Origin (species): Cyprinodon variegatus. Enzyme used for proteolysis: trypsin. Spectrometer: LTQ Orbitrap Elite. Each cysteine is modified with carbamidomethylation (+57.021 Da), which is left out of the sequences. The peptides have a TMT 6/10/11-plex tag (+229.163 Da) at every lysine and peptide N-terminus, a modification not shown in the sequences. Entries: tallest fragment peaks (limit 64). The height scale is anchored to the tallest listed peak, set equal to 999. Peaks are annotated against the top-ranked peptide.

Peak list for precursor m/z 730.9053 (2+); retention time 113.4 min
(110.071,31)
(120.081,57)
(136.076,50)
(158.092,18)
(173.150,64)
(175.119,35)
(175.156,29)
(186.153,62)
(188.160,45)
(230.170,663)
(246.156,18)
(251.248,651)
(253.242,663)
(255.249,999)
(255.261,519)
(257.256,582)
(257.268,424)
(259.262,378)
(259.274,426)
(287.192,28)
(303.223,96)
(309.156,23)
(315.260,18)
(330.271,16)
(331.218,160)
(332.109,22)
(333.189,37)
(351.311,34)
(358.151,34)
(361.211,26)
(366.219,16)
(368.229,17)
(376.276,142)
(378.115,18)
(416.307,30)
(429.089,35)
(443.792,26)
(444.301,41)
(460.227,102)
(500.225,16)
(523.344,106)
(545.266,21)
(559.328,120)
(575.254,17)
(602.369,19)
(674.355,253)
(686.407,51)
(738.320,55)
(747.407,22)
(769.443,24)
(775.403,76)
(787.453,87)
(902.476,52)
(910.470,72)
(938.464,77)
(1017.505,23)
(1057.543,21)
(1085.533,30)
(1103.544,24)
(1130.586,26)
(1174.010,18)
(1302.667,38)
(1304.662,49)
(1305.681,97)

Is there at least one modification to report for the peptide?
Affirmative: deamidation on N3.

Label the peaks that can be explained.
376.276 y1, 523.344 y2, 686.407 y3, 787.453 y4, 902.476 y5, 1017.505 y6, 1130.586 y7, 331.218 b1, 444.301 b2, 559.328 b3, 674.355 b4, 775.403 b5, 938.464 b6, 1085.533 b7, 769.443 y4-H2O, 303.223 a1, 416.307 a2, 747.407 a5, 910.470 a6, 1057.543 a7, 120.081 Imm-F, 136.076 Imm-Y, 230.170 whole tag

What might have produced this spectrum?
TLN(deam)DTYFK (secure, 99%)

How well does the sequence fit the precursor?
The mass error is -0.3 ppm, as the calculated m/z is 730.9055.